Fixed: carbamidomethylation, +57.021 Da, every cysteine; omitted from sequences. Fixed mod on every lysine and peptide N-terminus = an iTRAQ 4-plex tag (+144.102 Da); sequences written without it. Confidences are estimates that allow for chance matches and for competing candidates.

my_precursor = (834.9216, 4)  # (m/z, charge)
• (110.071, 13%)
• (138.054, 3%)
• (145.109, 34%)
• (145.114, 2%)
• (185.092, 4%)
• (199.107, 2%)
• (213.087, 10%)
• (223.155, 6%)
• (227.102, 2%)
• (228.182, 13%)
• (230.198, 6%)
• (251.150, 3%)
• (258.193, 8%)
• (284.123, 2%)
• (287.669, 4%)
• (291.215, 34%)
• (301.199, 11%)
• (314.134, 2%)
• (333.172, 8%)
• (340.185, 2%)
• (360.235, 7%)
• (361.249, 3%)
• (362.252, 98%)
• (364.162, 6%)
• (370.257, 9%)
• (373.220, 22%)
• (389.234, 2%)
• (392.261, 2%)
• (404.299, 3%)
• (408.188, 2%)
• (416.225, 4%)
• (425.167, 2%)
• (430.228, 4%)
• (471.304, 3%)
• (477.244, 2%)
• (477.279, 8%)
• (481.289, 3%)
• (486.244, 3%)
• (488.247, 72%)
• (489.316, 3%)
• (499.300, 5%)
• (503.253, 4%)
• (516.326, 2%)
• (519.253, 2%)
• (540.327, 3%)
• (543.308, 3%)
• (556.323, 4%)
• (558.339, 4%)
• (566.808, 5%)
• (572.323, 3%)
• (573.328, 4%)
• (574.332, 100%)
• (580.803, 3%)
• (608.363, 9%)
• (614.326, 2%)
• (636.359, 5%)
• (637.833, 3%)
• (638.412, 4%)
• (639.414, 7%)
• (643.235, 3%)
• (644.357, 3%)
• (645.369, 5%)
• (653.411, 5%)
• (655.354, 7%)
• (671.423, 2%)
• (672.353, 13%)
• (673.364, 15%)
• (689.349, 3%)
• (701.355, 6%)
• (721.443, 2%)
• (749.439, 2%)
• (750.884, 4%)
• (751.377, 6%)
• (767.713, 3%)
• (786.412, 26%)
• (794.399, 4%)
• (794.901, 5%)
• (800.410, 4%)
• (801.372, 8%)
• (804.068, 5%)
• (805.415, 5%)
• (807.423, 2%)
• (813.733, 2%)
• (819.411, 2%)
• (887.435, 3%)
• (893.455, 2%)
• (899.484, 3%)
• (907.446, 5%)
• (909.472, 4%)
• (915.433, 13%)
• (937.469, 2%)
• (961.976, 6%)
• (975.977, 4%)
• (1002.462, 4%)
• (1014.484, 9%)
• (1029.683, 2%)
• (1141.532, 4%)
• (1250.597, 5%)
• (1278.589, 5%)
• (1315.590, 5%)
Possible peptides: {"IDDPTDSKPEDWDKPEHIPDPDAK": "very strong"}
Elemental formula: C136[13C]12H226N34[15N]4O49; Error: -2.2 ppm; Share of listed intensity explained: 67%; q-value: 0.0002; Protein's organism: Mus musculus; Measured neutral mass: 3335.657 Da; Residues the ladder does not order: P4-D6, S7-K8, P9-E16, H17-I18, P19-D20
Fragment assignments: 574.332 y4, 362.252 y2, 488.247 b3, 145.109 cleaved tag, 291.215 y1, 786.412 y6, 373.220 b2, 673.364 int(PTDSK), 915.433 int(PEDWDK), 110.071 imm H, 213.087 int(DP), 370.257 int(KP), 801.372 b6, 258.193 b1, 477.279 y3, 360.235 int(SK), 223.155 int(HI-CO), 230.198 a1, 364.162 int(PEH), 636.359 int(KPEH), 499.300 int(KPE), 556.323 y4-H2O, 185.092 int(DP-CO), 909.472 y13-H2O^2, 287.669 y4^2, 251.150 int(HI), 767.713 b16^3, 580.803 b8^2, 481.289 int(KPE-H2O), 643.235 int(PEDWD), 199.107 int(PT), 314.134 int(DPT), 477.244 int(PEHI), 425.167 int(PDPD), 227.102 int(PE), 284.123 int(PDA), 614.326 int(KPED)

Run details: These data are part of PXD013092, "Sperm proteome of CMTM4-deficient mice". Taxon: Mus musculus. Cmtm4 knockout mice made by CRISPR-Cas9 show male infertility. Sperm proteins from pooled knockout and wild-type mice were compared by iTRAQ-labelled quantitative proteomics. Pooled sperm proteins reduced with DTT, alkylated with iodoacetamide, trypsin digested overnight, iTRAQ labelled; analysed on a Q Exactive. Sample conditions: material: sperm; itraq mix: Cmtm4 knockout and wild type. enzyme=trypsin. Which instrument? Q Exactive.